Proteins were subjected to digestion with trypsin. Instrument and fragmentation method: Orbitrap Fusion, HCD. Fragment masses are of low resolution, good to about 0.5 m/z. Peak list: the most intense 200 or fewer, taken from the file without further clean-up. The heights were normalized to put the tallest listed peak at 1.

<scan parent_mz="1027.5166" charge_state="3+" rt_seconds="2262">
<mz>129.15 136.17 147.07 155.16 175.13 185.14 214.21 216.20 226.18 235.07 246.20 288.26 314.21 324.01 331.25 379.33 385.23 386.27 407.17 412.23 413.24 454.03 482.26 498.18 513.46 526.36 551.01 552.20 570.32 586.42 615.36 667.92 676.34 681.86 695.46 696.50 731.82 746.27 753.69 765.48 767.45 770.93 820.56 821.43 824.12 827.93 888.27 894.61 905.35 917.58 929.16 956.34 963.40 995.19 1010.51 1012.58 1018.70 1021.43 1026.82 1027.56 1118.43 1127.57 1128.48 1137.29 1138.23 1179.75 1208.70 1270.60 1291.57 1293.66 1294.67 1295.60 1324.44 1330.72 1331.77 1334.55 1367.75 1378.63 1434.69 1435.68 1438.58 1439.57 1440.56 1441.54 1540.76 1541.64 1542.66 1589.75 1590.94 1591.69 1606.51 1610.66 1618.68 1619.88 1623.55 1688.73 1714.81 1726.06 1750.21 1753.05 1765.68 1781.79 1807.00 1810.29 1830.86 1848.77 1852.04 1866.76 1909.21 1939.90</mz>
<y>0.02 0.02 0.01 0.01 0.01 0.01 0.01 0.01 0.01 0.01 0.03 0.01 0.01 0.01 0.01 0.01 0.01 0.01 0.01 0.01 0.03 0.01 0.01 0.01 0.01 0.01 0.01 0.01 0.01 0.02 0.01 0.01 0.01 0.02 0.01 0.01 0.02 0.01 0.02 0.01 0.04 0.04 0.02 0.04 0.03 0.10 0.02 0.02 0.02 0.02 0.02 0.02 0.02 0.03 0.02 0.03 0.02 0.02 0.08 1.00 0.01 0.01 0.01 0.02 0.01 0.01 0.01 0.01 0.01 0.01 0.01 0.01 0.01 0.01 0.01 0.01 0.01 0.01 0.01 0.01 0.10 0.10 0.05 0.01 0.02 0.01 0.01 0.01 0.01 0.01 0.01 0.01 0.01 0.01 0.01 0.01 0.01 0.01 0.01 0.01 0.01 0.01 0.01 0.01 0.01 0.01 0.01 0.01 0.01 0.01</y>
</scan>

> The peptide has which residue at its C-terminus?
Lysine, symbol K.

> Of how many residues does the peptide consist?
It contains 27 residues.

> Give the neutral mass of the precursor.
Taking the proton mass 1.00728 off the m/z and then multiplying by 3 gives 3079.528 Da.

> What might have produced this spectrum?
HRIVGIHTEGAYQAIYVDTPGLHM(ox)EEK - 95%

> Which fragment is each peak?
y1-H2O 129.15 | imm Y 136.17 | y1 147.07 | a3 379.33 | b3 407.17 | b10²⁺ 551.01 | y4 552.20 | b11²⁺ 586.42 | b12²⁺ 667.92 | b6 676.34 | b13²⁺ 731.82 | y13-H2O²⁺ 765.48 | b14²⁺ 767.45 | b15²⁺ 824.12 | b16²⁺ 905.35 | y8 956.34 | y18-H2O²⁺ 1010.51 | b18²⁺ 1012.58 | b12 1334.55 | y12 1434.69 | y12 iso1 1435.68 | y14 1618.68

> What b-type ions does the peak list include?
b3, b6, b10, b11, b12, b13, b14, b15, b16 and b18.

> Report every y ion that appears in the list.
y1, y4, y8, y12 and y14.